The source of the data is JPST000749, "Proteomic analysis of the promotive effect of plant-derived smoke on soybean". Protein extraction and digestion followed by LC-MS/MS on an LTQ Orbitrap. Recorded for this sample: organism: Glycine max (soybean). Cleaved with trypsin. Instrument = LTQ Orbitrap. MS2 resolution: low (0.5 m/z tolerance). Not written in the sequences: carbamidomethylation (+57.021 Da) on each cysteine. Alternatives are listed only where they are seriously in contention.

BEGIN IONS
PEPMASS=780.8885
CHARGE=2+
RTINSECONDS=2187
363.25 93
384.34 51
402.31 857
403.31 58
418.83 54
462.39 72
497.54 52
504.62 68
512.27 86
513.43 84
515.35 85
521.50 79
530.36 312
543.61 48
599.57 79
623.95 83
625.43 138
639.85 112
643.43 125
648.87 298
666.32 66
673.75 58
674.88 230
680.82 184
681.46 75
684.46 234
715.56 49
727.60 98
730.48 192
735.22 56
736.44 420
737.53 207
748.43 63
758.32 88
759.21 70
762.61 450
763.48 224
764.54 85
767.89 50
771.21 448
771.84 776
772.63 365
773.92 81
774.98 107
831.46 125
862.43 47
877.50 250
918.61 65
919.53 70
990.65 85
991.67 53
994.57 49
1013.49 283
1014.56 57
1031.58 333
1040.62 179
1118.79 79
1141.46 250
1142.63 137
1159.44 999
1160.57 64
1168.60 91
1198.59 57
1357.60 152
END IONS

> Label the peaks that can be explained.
{"y4": 402.31, "y5": 530.36, "y6": 643.43, "y7": 730.48, "y8": 877.50, "y9": 1040.62, "y10": 1168.60, "y11++": 648.87, "b5": 684.46, "b6": 831.46, "b7": 918.61, "b8": 1031.58, "b11": 1357.60, "y4-H2O": 384.34, "y6-H2O": 625.43, "y11-H2O++": 639.85, "b5-H2O": 666.32, "b8-H2O": 1013.49, "precursor-H2O++": 771.84, "y4 M+1": 403.31}

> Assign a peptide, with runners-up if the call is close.
TYQQYFSLQPTGK (near certain)

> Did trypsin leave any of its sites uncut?
None.

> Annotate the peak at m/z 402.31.
The peak at m/z 402.31 is the ion y4, which here means the last 4 residues (PTGK), charge 1+.

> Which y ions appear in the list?
y4, y5, y6, y7, y8, y9, y10 and y11.